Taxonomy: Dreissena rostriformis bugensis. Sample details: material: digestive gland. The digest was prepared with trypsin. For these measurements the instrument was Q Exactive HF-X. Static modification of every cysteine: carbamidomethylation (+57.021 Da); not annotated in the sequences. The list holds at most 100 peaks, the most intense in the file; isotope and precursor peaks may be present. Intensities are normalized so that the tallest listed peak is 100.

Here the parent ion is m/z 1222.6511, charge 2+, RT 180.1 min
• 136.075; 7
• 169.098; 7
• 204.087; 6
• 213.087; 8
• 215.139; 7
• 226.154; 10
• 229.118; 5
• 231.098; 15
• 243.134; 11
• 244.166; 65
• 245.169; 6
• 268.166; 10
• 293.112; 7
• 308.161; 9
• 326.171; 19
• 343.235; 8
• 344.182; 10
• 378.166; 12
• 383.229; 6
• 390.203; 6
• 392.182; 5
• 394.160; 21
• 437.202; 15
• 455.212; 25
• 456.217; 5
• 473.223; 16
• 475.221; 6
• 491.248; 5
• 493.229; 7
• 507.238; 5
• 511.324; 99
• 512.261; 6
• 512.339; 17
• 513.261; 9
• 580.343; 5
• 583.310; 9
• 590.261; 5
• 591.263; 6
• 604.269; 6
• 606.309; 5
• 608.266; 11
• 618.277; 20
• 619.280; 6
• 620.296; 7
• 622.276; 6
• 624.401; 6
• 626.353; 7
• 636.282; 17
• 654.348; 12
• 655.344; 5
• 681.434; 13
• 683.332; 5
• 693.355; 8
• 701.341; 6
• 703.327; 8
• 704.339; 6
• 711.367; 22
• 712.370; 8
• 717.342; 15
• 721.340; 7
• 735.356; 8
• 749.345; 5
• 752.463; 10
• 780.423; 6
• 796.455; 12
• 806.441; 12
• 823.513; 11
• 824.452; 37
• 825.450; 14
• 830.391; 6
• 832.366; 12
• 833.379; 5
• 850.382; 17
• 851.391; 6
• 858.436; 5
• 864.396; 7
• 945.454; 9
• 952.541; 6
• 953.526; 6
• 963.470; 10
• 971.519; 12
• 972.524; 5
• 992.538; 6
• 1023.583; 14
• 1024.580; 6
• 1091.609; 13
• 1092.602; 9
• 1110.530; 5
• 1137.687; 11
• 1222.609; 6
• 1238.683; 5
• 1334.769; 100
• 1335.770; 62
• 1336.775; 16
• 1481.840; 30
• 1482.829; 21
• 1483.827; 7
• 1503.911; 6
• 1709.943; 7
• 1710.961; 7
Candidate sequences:
#1 ELTEYVDLFPTLAEAAGLPAVPK, 99%
Elemental formula: C114H178N24O35
Error: -0.4 ppm
Residues the ladder does not order: E1-L2, P10-L12, E14-A15, P19-A20, P22-K23
Assignments: 1334.769 (y14), 511.324 (y5), 244.166 (y2), 1335.770 (y14 iso1), 1481.840 (y15), 455.212 (b4-H2O), 394.160 (int(TEY)), 618.277 (b5-H2O), 326.171 (b3-H2O), 850.382 (b7), 636.282 (b5), 473.223 (b4), 1336.775 (y14 iso2), 231.098 (int(TE)), 717.342 (b6-H2O), 1023.583 (y11), 681.434 (y7), 378.166 (int(YVD)), 832.366 (b7-H2O), 243.134 (b2), 752.463 (y8), 963.470 (b8), 268.166 (int(GLP)), 344.182 (b3), 226.154 (y2-H2O), 583.310 (int(PTLAEA)), 945.454 (b8-H2O), 343.235 (y3), 213.087 (int(TE-H2O)), 735.356 (b6), 1709.943 (y17), 293.112 (int(EY)), 493.229 (int(TEYV)), 169.098 (int(PA)), 136.075 (Y immonium), 1710.961 (y17 iso1), 215.139 (a2), 624.401 (y6), 1024.580 (y11 iso1), 383.229 (int(PTLA)), 851.391 (b7 iso1), 952.541 (y10), 619.280 (b5-H2O iso1), 245.169 (y2 iso1), 392.182 (int(EYV)), 456.217 (b4-H2O iso1), 229.118 (int(DL)), 1110.530 (b9), 491.248 (int(YVDL))